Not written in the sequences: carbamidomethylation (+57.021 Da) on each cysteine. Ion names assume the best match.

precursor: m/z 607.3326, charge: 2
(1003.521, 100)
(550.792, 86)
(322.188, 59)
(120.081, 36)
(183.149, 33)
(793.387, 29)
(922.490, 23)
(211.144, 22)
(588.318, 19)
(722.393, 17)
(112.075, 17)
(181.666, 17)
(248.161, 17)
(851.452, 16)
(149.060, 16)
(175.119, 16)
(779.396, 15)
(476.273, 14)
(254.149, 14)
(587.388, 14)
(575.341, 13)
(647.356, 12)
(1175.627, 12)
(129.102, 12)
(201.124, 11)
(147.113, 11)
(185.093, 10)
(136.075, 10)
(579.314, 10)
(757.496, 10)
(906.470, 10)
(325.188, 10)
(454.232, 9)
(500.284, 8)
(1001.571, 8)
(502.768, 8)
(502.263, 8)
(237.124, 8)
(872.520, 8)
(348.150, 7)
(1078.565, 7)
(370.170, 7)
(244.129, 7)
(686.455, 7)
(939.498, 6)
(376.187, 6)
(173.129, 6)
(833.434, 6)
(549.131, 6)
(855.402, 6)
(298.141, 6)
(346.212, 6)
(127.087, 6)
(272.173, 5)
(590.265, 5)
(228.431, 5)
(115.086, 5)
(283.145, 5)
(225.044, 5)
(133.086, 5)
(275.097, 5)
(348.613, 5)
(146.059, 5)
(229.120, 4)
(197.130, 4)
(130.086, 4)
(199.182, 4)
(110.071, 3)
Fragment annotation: 175.119 y1 +R; 322.188 y2 +F; 793.387 y7; 906.470 y8 +I; 1003.521 y9 +P; 502.263 y9++; 550.792 y10++ +P; 211.144 b2 +IP; 183.149 a2; 201.124 internal LD-CO; 229.120 internal LD; 120.081 immonium F; 502.768 y9++ isotope
Candidate: IPPIAGLDDFR
Est. probability: 99%
Modifications: none
Molecular formula: C56H88N14O16
Monoisotopic mass: 1212.6503 Da
Precursor mass error: +0.3 ppm
Intensity explained: 46%
Cleavages seen: 6 of 10
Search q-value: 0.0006
Species: Mycobacterium tuberculosis
Precursor neutral mass: 1212.651 Da
Residues whose order the peaks leave open: A5-D9

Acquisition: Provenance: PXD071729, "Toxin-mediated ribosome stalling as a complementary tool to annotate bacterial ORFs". Sample organism: Mycobacterium tuberculosis H37Rv. The protease here was trypsin. Instrument = Orbitrap Eclipse.